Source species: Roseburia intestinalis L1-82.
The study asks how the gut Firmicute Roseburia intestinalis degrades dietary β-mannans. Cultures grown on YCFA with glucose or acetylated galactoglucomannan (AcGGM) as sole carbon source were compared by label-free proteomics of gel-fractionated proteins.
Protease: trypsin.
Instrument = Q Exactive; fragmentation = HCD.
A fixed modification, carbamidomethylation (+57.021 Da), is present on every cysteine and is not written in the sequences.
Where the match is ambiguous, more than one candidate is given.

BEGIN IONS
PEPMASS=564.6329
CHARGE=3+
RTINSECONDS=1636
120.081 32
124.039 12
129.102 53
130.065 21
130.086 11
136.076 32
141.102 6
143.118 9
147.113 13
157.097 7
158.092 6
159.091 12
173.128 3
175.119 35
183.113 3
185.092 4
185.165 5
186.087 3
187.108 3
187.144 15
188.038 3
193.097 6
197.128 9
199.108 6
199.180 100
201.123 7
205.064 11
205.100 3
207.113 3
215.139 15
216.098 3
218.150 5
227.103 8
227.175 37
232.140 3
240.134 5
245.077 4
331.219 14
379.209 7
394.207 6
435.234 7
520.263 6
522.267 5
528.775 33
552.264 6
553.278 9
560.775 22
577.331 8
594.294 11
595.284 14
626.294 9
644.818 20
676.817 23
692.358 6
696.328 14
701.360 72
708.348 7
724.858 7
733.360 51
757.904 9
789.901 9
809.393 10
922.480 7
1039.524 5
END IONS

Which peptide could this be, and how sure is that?
1. IILTMPETM(+15.99)SVERR, high

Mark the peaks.
ion	m/z
a2+	199.180
y12-CH4SO++	701.360
y12++	733.360
b2+	227.175
y1+	175.119
y9-CH4SO++	528.775
y11++	676.817
y9++	560.775
y11-CH4SO++	644.818
y2+	331.219
y10-CH4SO++	594.294
y10++	626.294
y13++	789.901
y13-CH4SO++	757.904
y1-NH3+	158.092
y9-NH3++	552.264